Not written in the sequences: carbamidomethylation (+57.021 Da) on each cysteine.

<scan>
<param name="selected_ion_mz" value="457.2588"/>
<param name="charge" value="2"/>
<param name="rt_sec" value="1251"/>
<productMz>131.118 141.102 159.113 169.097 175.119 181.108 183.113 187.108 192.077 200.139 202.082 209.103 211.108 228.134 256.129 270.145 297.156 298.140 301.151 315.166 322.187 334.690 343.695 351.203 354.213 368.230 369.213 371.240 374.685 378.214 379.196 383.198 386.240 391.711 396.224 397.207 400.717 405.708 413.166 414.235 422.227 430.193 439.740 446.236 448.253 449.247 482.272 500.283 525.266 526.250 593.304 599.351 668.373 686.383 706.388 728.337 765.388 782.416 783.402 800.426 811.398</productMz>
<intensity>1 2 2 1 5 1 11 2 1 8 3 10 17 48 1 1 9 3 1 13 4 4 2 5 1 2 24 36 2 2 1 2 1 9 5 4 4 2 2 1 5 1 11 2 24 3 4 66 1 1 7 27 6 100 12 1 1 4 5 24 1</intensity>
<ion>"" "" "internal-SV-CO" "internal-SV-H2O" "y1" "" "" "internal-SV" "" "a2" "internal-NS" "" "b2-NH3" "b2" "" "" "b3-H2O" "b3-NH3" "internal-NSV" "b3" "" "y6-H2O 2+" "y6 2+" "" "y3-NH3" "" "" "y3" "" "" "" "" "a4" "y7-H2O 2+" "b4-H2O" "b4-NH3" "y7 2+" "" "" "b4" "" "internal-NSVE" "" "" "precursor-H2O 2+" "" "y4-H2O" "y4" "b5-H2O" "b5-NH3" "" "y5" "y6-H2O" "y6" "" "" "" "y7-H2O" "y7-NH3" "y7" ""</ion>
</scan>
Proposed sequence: LNSVEPVR
Probability correct: 0.99
Next best: none in contention
Mods: none | Theoretical neutral mass: 912.5029 Da | Precursor mass error: +0.2 ppm | Matched intensity: 79% | Measured neutral mass: 912.503 Da | Order not fixed by the main ion series: P6-V7

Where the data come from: Sample details: run type: standard. Spectra were acquired by HCD fragmentation. Material: synthetic peptides.